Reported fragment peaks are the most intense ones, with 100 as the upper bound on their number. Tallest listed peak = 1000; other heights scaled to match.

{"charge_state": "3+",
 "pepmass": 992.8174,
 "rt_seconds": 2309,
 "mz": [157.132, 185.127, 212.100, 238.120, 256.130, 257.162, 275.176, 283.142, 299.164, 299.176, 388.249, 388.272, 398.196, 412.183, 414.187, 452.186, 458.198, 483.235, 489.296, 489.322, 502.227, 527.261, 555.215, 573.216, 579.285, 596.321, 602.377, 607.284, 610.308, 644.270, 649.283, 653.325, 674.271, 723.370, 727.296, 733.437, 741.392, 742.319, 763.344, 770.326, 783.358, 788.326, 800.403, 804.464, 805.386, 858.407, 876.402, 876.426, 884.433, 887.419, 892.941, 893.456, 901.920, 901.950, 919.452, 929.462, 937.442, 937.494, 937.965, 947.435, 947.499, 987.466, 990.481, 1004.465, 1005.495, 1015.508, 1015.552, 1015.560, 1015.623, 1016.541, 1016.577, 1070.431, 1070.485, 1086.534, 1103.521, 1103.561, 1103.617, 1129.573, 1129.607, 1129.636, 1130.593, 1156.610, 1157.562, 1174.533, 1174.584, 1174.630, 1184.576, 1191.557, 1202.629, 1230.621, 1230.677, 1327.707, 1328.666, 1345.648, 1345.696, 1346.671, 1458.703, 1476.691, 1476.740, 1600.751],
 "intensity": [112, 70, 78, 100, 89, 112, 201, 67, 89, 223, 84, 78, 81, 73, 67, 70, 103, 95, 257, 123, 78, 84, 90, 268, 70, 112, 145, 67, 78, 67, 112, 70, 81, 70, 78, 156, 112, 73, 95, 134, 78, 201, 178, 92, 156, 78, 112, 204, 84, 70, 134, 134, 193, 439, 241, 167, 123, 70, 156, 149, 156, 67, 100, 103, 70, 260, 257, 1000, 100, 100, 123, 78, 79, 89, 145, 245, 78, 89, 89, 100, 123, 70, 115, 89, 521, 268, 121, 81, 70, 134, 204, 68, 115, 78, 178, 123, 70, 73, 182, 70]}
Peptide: AINPEAGFFGVAPGTAMDTNPNAMLTIQK
P(correct): 0.99
Alternatives: none
Formula: C131H206N34O41S2
Cleavages seen: 19 of 28
Measured neutral mass: 2975.430 Da
Order not shown by the fragments: A1-I2, P4-G7, P13-G14, T15-A16, D18-T19, P21-N22, Q28-K29
Peak annotations:
| m/z | ion |
|---|---|
| 1015.560 | y9 |
| 1174.584 | b12 |
| 901.950 | y17++ |
| 1015.508 | y20++ |
| 489.296 | y4 |
| 1103.561 | b11 |
| 299.176 | b3 |
| 275.176 | y2 |
| 1476.740 | y13 |
| 800.403 | b8 |
| 1345.696 | y12 |
| 929.462 | b9-H2O |
| 733.437 | y6 |
| 602.377 | y5 |
| 892.941 | y17-H2O++ |
| 1328.666 | b14 |
| 1157.562 | b12-NH3 |
| 257.162 | y2-H2O |
| 157.132 | a2 |
| 1004.465 | b10 |
| 238.120 | int PGT-H2O |
| 804.464 | y7 |
| 1086.534 | b11-NH3 |
| 256.130 | int PGT |
| 1129.607 | y10 |
| 388.249 | y3 |
| 502.227 | int PEAGF |
| 783.358 | b8-NH3 |
| 412.183 | int NPEA |
| 1458.703 | y13-H2O |
| 579.285 | b6-NH3 |
| 185.127 | b2 |
| 653.325 | b7 |
| 987.466 | b10-NH3 |
| 283.142 | int PNA |

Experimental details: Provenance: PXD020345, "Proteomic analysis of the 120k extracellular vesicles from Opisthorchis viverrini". In terms of species, the sample is from Opisthorchis viverrini. Proteolysis was carried out with trypsin. Acquired on TripleTOF 6600.